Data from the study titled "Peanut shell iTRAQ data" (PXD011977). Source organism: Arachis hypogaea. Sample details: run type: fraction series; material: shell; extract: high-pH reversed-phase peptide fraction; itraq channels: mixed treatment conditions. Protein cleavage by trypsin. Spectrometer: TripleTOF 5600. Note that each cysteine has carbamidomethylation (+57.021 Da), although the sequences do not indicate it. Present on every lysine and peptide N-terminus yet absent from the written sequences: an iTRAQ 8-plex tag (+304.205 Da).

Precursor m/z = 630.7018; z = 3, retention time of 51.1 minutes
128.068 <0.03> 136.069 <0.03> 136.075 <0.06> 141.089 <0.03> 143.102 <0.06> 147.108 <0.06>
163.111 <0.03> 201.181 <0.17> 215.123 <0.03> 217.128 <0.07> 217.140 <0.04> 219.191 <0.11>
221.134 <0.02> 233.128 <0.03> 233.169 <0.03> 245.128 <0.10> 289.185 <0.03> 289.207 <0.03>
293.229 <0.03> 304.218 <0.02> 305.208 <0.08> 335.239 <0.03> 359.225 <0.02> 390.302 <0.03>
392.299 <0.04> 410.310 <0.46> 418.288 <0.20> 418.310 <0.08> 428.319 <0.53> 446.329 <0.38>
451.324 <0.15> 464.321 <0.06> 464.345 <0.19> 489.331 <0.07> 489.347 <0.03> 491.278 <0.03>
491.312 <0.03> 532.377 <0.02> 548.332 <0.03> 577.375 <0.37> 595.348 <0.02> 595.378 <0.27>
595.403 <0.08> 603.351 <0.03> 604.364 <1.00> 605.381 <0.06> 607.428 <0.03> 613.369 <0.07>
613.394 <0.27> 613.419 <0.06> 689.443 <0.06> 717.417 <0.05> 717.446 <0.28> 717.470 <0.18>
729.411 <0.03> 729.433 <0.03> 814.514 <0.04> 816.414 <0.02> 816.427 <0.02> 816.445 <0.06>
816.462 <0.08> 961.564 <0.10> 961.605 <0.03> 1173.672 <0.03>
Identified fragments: 604.364 -> b3, 717.446 -> b4, 451.324 -> y1, 961.564 -> b6, 489.331 -> b2, 816.445 -> y4, 136.075 -> imm(Y), 390.302 -> a1, 729.411 -> y3
Likeliest peptide: IADIPFLSDYK, probability 99%
Modified residues: only the fixed ones; Matched intensity: 26%; Cleavages seen: 7 of 10